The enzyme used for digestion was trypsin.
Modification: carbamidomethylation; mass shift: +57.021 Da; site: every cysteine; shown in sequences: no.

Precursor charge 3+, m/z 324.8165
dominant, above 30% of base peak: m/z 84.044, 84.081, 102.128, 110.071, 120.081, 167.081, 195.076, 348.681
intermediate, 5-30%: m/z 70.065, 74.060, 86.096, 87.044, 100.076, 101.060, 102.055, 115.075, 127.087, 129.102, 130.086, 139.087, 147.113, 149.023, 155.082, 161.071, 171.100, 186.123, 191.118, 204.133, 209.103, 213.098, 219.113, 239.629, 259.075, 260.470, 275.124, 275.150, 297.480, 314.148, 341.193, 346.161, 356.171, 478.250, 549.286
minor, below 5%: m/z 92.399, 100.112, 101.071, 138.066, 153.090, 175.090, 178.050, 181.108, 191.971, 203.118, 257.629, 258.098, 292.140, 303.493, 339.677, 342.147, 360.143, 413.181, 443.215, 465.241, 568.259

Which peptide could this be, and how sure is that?
1. EM[Oxidation]FAHHGK (prob. 0.99)

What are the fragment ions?
74.060 -> y(1)++; 84.044 -> immonium E-H2O; 84.081 -> immonium K-NH3; 102.055 -> a(1)+; 110.071 -> immonium H; 120.081 -> immonium F; 129.102 -> y(1)-H2O+; 130.086 -> y(1)-NH3+; 147.113 -> y(1)+; 171.100 -> y(3)++; 181.108 -> AH-CO internal; 186.123 -> y(2)-H2O+; 191.118 -> FA-CO internal; 204.133 -> y(2)+; 209.103 -> AH internal; 219.113 -> FA internal; 239.629 -> y(4)++; 259.075 -> b(2)-H2O+; 275.124 -> HH internal; 275.150 -> y(5)++; 341.193 -> y(3)+; 346.161 -> AHH internal; 348.681 -> y(6)++; 356.171 -> FAH internal; 478.250 -> y(4)+; 549.286 -> y(5)+

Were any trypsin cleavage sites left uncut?
Zero.